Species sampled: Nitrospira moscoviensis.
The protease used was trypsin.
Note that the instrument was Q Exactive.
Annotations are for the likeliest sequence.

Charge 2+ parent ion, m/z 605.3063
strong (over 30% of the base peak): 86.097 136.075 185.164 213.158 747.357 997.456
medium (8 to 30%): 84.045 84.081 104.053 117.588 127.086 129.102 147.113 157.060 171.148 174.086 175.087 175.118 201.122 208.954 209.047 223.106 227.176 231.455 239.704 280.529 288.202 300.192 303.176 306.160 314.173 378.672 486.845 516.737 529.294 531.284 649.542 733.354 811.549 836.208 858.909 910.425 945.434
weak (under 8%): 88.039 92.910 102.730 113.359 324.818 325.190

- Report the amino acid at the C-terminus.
  R, arginine.

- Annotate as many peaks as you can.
  84.045: imm(E-H2O); 86.097: imm(L/I); 136.075: imm(Y); 175.118: y1; 185.164: a2; 201.122: internal-LS; 213.158: b2; 300.192: b3; 303.176: y2; 531.284: y4; 747.357: y6; 910.425: y7; 997.456: y8

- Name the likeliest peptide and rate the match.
  VLSYSEVEQR
Match confidence: confident

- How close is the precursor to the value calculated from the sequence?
  The calculated m/z is 605.3091, so the error is -4.7 ppm.

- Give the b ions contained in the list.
  b2 and b3.

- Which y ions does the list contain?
  y1, y2, y4, y6, y7 and y8.